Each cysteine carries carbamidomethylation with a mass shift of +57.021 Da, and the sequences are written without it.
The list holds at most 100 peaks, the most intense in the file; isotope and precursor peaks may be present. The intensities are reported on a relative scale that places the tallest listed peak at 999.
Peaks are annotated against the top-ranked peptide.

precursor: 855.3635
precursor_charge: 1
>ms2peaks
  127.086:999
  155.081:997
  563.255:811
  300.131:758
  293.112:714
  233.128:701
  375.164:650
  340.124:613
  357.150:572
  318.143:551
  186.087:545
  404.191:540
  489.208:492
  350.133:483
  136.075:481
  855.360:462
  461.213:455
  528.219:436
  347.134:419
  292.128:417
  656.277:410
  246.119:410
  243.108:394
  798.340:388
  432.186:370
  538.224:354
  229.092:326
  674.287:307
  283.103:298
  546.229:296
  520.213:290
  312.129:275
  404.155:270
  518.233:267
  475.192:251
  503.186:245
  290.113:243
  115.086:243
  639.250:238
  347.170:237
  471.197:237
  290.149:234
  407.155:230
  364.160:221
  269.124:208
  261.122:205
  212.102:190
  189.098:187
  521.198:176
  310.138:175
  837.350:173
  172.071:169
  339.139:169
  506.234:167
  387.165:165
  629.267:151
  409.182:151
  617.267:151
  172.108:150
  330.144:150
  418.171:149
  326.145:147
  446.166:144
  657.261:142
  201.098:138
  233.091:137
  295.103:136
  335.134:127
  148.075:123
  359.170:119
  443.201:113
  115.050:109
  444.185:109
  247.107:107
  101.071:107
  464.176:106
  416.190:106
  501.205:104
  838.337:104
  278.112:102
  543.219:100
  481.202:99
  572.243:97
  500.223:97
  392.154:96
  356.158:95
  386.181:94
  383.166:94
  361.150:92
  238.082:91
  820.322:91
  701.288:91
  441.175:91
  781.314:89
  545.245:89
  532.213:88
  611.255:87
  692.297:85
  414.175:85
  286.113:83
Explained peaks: [(127.086, "a2"), (155.081, "b2"), (300.131, "internal GGGQ"), (375.164, "b4"), (318.143, "b3"), (404.191, "a5"), (489.208, "b6"), (136.075, "imm Y"), (855.360, "precursor"), (461.213, "a6"), (528.219, "b7-18"), (292.128, "y2-18"), (656.277, "b8-18"), (243.108, "internal GGQ"), (798.340, "y8"), (432.186, "b5"), (538.224, "y6"), (229.092, "internal GGGG"), (674.287, "b8"), (546.229, "b7"), (518.233, "a7"), (347.170, "a4"), (471.197, "b6-18"), (290.149, "a3"), (407.155, "y4-17"), (521.198, "y6-17"), (310.138, "y2"), (837.350, "precursor-18"), (172.071, "internal GGG"), (657.261, "b8-17"), (335.134, "internal YGGG"), (101.071, "imm Q"), (464.176, "y5-17"), (838.337, "precursor-17"), (278.112, "internal YGG"), (481.202, "y5"), (701.288, "y7"), (781.314, "y8-17"), (414.175, "b5-18")]
Possible peptides:
1. GPYGGGGQY, probability 0.99
PTMs: none; Formula: C38H50N10O13; Calculated monoisotopic mass: 854.3559 Da; Error: +0.4 ppm; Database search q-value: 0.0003; Neutral mass: 854.356 Da

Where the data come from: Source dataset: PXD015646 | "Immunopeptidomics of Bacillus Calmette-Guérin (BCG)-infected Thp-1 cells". Recorded for this sample: organism: Homo sapiens infected with Mycobacterium bovis BCG; strain: THP-1; material: macrophage-like cells (PMA-differentiated); treatment: infection with BCG-GFP; extract: HLA class I-bound peptides (W6/32 immunoprecipitation); fraction: pooled odd HPLC fractions. The peptides were not produced by a protease digestion step. MS/MS acquired on Orbitrap Fusion Lumos.